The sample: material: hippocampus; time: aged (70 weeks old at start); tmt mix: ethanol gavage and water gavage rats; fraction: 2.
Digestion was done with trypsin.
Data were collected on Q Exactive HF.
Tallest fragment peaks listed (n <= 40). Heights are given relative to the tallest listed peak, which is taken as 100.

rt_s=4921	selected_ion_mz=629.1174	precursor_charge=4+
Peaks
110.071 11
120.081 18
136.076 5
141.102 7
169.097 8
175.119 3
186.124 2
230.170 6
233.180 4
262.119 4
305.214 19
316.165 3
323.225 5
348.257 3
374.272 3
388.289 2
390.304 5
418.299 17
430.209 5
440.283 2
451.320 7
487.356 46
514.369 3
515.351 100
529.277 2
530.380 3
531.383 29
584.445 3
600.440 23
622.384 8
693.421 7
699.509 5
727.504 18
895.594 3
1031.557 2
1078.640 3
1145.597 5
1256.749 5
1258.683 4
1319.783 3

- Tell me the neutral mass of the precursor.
  2512.440 Da, where the mass equals 4 times (m/z − 1.00728).

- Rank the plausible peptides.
  [+304.2071]-ILPVPAFNVINGGSHAGNK[+304.2071]
Chance of being right: 99%

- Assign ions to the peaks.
  110.071 imm(H); 120.081 imm(F); 305.214 tag ion; 316.165 int. PAF; 390.304 a1; 418.299 b1; 430.209 int. PAFN; 451.320 y1; 529.277 int. PAFNV; 531.383 b2; 600.440 a3; 622.384 y3; 693.421 y4; 699.509 a4; 727.504 b4; 895.594 b6; 1031.557 y8; 1145.597 y9; 1258.683 y10

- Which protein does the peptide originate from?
  Gamma-enolase (Eno2, P07323), residues 144 to 162 (shared; other genes: 4).

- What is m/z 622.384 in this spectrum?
  Assignment for m/z 622.384: y3, i.e. the last 3 residues (GNK), charge 1+.